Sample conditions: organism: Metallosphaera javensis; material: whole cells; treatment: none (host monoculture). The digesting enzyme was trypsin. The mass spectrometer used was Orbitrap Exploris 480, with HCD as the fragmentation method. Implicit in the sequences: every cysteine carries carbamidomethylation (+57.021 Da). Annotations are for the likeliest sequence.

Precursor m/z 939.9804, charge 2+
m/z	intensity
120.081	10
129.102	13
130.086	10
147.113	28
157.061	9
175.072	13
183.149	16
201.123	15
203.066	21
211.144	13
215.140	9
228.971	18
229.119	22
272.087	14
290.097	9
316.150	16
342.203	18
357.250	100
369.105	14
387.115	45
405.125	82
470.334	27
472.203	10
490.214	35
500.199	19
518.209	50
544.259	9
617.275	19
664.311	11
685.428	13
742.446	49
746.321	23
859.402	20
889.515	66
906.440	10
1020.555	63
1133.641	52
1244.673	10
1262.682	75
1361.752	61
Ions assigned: 147.113 (y1 +K), 357.250 (y3 +PI), 470.334 (y4 +L), 685.428 (y6 +SQ), 742.446 (y7 +G), 889.515 (y8 +F), 1020.555 (y9 +M), 1133.641 (y10 +L), 1262.682 (y11 +E), 1361.752 (y12 +V), 203.066 (b2 +N(deam)S), 290.097 (b3 +S), 405.125 (b4 +D), 518.209 (b5 +I), 617.275 (b6 +V), 746.321 (b7 +E), 859.402 (b8 +L), 129.102 (y1-H2O), 130.086 (y1-NH3), 1244.673 (y11-H2O), 272.087 (b3-H2O), 387.115 (b4-H2O), 500.199 (b5-H2O), 175.072 (a2), 490.214 (a5), 183.149 (int. LP-CO), 201.123 (int. DI-CO), 211.144 (int. LP), 229.119 (int. DI), 316.150 (int. SDI), 342.203 (int. IVE), 120.081 (imm F)
Best candidate: N(deam)SSDIVELMFGSQLPIK
ID confidence: high
Not ruled out: none
Modifications: deamidation on N1
Elemental formula: C83H135N19O28S
Precursor error: +0.9 ppm
Explained intensity: 92%
Residues the ladder does not order: N1-S2, S12-Q13, P15-I16